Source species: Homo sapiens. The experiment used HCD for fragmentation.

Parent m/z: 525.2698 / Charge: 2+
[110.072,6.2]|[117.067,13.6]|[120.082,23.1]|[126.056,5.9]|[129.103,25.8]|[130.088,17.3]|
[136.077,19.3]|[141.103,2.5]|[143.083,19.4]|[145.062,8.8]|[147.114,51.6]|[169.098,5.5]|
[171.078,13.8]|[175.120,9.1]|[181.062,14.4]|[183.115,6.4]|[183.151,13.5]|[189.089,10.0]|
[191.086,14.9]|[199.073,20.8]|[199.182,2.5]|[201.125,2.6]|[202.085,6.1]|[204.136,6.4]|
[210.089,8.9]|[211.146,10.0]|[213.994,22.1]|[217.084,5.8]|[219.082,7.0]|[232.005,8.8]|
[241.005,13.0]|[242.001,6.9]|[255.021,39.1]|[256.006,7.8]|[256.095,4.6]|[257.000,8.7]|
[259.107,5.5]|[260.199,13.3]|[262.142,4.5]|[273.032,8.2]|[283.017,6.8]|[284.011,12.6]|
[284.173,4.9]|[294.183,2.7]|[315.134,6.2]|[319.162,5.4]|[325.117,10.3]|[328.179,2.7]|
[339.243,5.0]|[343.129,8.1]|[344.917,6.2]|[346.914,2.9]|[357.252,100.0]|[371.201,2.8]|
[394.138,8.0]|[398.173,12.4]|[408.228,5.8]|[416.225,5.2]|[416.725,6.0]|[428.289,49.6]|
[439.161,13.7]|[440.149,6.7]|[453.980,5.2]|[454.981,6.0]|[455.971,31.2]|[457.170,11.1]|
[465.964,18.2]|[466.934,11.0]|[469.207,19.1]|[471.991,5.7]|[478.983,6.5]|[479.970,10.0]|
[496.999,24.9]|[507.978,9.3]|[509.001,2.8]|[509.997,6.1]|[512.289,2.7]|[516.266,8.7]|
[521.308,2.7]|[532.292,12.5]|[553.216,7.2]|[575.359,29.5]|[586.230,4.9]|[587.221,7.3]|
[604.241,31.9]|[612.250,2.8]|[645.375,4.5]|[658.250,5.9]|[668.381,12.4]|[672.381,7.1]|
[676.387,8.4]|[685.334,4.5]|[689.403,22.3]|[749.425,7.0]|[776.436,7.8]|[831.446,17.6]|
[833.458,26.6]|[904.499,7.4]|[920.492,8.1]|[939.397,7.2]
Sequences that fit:
1) ESGSNFAPLK [high, 99%]
Molecular formula: C46H72N12O16; Explained intensity: 42%; Species: Homo sapiens
Fragment matches: 120.08 [imm(F)], 129.10 [y1-18], 130.09 [y1-17], 147.11 [y1], 189.09 [a2], 199.07 [b2-18], 217.08 [b2], 256.10 [b3-18], 259.11 [internal GSN], 260.20 [y2], 339.24 [y3-18], 343.13 [b4-18], 357.25 [y3], 408.23 [y8-18(2+)], 428.29 [y4], 457.17 [b5-18], 516.27 [parent-18(2+)], 575.36 [y5], 604.24 [b6-18], 672.38 [y6-17], 689.40 [y6], 776.44 [y7], 833.46 [y8], 920.49 [y9]